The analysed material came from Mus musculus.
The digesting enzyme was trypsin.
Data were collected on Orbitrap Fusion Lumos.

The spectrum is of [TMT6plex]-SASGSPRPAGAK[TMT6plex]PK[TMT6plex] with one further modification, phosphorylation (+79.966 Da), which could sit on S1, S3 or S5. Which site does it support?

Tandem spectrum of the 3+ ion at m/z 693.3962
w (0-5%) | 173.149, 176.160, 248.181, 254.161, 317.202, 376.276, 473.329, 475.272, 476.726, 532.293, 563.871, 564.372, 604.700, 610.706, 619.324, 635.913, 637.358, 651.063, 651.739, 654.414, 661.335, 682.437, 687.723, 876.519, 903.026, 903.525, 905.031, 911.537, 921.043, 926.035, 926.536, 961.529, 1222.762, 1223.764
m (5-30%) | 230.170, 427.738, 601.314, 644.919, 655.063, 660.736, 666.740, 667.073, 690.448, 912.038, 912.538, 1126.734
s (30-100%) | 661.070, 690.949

The observation of b3 at 475.272 and b4 at 532.293 is consistent with S5 and inconsistent with S3. Checked against b1 at 317.202, b3 at 475.272 and b4 at 532.293: S5 fits, no fit for S1. The modification is assigned to S5: [TMT6plex]-SASGS[Phospho]PRPAGAK[TMT6plex]PK[TMT6plex].

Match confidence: confident, 99%
Ions assigned: {"whole tag": 230.170, "b1": 317.202, "y1": 376.276, "b7-H3PO4++": 427.738, "y2": 473.329, "b3": 475.272, "b7++": 476.726, "b4": 532.293, "y7++": 563.871, "y7++ isotope": 564.372, "b5-H3PO4": 601.314, "internal PAGAK[TMT6plex]": 654.414, "precursor-H3PO4+++": 660.736, "precursor-NH3+++": 687.723, "y9++": 690.448, "y9++ isotope": 690.949, "y7": 1126.734}